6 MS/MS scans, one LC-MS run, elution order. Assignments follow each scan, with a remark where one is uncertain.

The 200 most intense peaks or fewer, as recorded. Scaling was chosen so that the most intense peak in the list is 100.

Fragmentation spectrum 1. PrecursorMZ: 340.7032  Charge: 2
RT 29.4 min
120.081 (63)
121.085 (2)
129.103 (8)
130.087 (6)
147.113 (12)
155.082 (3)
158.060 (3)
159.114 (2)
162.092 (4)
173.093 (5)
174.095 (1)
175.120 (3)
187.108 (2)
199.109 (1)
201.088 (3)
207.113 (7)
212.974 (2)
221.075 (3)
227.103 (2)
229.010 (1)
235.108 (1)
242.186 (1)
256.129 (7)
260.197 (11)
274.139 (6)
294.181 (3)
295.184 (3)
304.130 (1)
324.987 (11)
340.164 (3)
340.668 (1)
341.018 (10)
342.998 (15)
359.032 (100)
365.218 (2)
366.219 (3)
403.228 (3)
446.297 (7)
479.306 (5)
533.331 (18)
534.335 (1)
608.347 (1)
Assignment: unknown

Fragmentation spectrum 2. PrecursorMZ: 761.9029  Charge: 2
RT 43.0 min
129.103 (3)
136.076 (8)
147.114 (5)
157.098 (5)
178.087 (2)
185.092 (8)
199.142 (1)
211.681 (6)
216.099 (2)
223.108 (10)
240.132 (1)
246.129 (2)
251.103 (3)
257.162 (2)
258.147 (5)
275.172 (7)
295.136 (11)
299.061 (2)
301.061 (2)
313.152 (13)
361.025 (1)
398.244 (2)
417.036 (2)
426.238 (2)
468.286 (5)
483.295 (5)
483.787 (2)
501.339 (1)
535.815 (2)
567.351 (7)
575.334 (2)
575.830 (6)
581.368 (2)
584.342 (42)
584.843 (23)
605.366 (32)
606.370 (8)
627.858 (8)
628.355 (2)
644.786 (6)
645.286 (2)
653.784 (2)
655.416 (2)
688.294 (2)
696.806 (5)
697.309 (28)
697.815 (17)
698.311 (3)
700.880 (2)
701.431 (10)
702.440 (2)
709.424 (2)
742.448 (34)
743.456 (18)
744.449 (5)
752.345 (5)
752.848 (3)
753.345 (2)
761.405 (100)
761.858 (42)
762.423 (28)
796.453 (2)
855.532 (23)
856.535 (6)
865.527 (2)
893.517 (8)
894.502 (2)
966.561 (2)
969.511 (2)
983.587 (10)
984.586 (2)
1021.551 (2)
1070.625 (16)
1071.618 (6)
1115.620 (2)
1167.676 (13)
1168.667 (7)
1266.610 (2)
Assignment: no reliable match

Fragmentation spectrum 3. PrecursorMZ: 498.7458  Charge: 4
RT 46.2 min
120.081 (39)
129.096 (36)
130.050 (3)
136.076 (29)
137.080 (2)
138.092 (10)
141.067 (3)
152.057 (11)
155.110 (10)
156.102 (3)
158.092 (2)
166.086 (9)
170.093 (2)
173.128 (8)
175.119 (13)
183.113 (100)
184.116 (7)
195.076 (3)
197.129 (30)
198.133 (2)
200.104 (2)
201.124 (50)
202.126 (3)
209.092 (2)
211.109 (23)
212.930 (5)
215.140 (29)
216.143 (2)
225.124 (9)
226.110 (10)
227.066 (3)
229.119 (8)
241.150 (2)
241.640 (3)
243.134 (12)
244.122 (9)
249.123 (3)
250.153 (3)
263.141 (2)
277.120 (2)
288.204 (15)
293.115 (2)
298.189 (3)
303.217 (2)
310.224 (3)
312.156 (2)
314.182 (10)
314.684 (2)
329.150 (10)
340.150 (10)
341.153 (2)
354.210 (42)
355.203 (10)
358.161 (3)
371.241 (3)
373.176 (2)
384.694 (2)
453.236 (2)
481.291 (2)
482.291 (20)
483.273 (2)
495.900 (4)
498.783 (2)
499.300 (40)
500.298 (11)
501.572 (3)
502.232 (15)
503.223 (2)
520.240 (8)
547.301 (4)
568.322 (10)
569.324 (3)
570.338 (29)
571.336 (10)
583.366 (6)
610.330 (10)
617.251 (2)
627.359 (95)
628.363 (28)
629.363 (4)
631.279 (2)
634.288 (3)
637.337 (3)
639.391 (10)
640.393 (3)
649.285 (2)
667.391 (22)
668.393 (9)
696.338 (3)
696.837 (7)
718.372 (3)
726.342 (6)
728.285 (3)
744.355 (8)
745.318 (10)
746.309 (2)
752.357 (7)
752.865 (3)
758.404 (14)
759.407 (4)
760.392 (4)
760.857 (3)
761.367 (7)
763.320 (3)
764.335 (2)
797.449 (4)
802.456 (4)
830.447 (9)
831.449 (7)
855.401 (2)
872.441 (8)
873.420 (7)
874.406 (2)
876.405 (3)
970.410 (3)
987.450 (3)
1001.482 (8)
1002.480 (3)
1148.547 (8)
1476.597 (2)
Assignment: not identified

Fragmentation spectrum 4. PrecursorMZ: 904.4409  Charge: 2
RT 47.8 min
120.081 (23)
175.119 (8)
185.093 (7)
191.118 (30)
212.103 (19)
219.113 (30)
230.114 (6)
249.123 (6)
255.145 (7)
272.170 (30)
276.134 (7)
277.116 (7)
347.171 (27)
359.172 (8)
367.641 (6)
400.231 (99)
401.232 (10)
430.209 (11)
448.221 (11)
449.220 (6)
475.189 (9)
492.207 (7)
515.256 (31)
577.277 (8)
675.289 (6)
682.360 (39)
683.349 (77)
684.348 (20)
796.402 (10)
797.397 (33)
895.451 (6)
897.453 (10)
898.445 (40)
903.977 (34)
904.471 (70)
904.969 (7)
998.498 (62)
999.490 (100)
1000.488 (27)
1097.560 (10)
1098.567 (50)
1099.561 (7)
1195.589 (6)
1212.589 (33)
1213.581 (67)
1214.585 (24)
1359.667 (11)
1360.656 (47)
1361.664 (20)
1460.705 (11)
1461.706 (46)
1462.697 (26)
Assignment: AFQTFDVTTNPANGAPR picked at isotope +1
Chance of being right: 90%
Bonds covered: 12 of 16
Peak identities: y1 at 175.119; y2 at 272.170; y4 at 400.231; y7 at 682.360; y8 at 796.402; y9 at 897.453; y10 at 998.498; y11 at 1097.560; y12 at 1212.589; y13 at 1359.667; y14 at 1460.705; b2 at 219.113; b3 at 347.171; b4 at 448.221; y2-NH3 at 255.145; y12-NH3 at 1195.589; b4-H2O at 430.209; b5-H2O at 577.277; a2 at 191.118; internal NP at 212.103; internal QT at 230.114; internal TF at 249.123; internal FQ at 276.134; internal QTFD at 492.207; imm F at 120.081; y4 13C at 401.232; b4 13C at 449.220; y11 13C at 1098.567; y11 13C2 at 1099.561; y12 13C at 1213.581; y12 13C2 at 1214.585; y14 13C at 1461.706; y14 13C2 at 1462.697

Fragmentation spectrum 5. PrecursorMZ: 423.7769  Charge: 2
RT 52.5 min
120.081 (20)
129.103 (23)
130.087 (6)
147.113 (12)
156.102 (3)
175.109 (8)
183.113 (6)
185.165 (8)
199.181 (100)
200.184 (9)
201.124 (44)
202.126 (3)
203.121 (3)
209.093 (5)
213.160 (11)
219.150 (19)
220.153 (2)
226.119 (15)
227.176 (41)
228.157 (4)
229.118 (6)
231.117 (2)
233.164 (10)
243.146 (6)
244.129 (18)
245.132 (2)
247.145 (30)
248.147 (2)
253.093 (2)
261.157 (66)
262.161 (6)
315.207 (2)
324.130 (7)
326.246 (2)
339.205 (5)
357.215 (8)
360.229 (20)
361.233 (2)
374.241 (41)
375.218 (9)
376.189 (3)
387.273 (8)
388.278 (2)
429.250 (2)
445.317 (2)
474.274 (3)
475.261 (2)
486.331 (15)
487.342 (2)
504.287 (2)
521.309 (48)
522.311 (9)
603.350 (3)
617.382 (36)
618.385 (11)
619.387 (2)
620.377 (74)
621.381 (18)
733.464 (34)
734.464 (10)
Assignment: IFLVVQK
Chance of being right: 35%
Peak identities: y1 at 147.113; y6 at 733.464; b2 at 261.157; b3 at 374.241; y1-H2O at 129.103; y1-NH3 at 130.087; y3-NH3 at 357.215; b2-H2O at 243.146; a2 at 233.164; internal FLV at 360.229; imm F at 120.081; b2 13C at 262.161; internal FLV 13C at 361.233; y6 13C at 734.464

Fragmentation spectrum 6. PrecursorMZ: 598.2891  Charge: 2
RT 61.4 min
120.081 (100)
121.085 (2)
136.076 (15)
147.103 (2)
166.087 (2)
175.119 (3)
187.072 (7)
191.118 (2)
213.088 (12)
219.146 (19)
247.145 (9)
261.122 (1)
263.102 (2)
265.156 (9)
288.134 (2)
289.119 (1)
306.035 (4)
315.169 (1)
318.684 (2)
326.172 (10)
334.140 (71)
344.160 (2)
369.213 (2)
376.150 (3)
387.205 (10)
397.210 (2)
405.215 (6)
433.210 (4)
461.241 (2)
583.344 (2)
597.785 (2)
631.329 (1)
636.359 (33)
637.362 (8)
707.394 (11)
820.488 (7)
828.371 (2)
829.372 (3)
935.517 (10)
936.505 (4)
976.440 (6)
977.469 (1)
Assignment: unknown

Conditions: The material is from Brucella abortus. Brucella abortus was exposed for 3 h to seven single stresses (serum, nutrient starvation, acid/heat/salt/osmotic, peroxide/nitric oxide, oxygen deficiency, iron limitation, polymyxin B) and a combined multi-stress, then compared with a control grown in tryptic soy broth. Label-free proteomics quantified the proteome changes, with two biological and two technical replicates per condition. Sample conditions: strain: 104-M; material: cells. Peptides were produced with trypsin as the protease. Instrument: Q Exactive.